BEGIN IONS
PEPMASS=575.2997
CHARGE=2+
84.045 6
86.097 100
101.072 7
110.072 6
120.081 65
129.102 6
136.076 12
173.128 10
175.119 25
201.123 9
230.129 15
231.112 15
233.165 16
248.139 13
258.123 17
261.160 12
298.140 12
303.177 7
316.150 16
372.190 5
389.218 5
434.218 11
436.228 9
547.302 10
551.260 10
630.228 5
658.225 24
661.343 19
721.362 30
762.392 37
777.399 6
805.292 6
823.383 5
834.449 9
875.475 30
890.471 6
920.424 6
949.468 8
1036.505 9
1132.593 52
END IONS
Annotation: 175.119: y1, 436.228: y3, 551.260: y4, 721.362: y6, 834.449: y7, 949.468: y8, 1036.505: y9, 201.123: b2, 316.150: b3, 298.140: b3-H2O, 173.128: a2, 86.097: L/I immonium, 120.081: F immonium
Best candidate: LSDLGIDFNR
Probability: 99%
Precursor error: +2.0 ppm; Bond coverage: 7 of 9; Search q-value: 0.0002; Neutral mass: 1148.585 Da

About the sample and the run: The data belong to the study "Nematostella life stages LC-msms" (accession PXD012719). Organism of origin: Nematostella vectensis. The protease here was trypsin. Instrument: Q Exactive. Multiply charged fragments may be listed at their singly charged m/z, since the data were charge-deconvoluted.